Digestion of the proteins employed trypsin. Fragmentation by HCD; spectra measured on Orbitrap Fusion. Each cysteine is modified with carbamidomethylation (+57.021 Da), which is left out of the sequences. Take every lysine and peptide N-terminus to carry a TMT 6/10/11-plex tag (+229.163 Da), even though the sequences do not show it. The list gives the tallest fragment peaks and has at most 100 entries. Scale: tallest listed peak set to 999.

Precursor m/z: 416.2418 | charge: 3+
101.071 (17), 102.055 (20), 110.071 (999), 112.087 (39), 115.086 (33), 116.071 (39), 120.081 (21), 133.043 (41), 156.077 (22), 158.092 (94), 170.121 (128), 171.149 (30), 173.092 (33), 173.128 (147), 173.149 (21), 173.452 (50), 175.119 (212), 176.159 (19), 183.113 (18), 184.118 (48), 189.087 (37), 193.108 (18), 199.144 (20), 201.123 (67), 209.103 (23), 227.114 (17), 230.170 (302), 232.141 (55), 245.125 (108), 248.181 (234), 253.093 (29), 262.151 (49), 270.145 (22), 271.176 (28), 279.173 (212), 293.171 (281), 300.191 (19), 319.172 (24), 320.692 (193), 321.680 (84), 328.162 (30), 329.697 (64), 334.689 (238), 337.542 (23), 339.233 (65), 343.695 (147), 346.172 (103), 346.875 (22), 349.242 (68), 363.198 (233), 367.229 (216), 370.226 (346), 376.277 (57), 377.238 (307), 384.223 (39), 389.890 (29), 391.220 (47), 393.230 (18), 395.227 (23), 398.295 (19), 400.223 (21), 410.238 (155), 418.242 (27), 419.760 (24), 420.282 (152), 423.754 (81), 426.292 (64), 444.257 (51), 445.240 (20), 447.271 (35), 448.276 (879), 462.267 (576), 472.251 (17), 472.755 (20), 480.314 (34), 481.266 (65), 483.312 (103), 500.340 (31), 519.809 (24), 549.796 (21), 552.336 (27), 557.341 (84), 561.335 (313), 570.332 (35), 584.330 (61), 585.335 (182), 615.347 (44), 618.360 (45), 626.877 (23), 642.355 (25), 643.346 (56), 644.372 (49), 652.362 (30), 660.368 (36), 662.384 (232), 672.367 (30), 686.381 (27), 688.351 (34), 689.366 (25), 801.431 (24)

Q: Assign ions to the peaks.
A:
  175.119 y1
  262.151 y2
  363.198 y3
  462.267 y4
  561.335 y5
  662.384 y6
  400.223 y7(2+)
  377.238 b1
  448.276 b2
  585.335 b3
  293.171 b3(2+)
  686.381 b4
  343.695 b4(2+)
  393.230 b5(2+)
  158.092 y1-17
  245.125 y2-17
  346.172 y3-17
  444.257 y4-18
  445.240 y4-17
  644.372 y6-18
  391.220 y7-18(2+)
  334.689 b4-18(2+)
  384.223 b5-18(2+)
  349.242 a1
  420.282 a2
  557.341 a3
  410.238 parent-18(3+)
  171.149 internal VV-28
  173.128 internal TV-28
  183.113 internal TV-18
  189.087 internal TS
  199.144 internal VV
  201.123 internal TV
  209.103 internal AH
  300.191 internal TVV
  110.071 H immonium
  112.087 R-17 immonium
  120.081 F immonium
  230.170 intact tag

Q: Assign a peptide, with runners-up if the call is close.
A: FAHTVVTSR
Confidence: 99%

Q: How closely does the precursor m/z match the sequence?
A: The calculated value is m/z 416.2417, and the resulting error is +0.2 ppm.